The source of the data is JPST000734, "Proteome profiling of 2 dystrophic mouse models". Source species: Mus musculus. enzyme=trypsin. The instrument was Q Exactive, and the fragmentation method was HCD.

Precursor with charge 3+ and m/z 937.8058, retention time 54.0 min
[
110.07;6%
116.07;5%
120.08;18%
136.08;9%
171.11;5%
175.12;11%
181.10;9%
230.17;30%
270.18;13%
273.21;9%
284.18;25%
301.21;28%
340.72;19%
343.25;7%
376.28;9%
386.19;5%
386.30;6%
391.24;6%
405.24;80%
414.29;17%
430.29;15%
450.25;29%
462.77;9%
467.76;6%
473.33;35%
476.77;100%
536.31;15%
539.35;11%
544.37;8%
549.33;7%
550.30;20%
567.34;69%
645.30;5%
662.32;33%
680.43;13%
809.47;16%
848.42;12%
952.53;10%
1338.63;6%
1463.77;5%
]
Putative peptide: [+229.1629]-LSHIEE[+14.0157]FISSSPTYESVPDFQR
Conf.: fairly high
Theoretical neutral mass: 2810.3966 Da
Error: -0.4 ppm
Explained intensity: 76%
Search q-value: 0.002
Precursor neutral mass: 2810.396 Da
Residues the ladder does not order: I8-S11, P12-E15, S16-V17, P18-D19, F20-Q21
Marked peaks: 110.07 = H immonium, 120.08 = F immonium, 136.08 = Y immonium, 175.12 = y1, 230.17 = whole tag, 284.18 = b3++, 340.72 = b4++, 343.25 = b1, 386.19 = internal-IEE[+14.0157], 405.24 = b5++, 430.29 = b2, 450.25 = y3, 467.76 = b6-H2O++, 476.77 = b6++, 539.35 = a3, 549.33 = b3-H2O, 550.30 = b7++, 567.34 = b3, 645.30 = y5-NH3, 662.32 = y5, 680.43 = b4, 809.47 = b5, 848.42 = y7, 952.53 = b6, 1338.63 = y11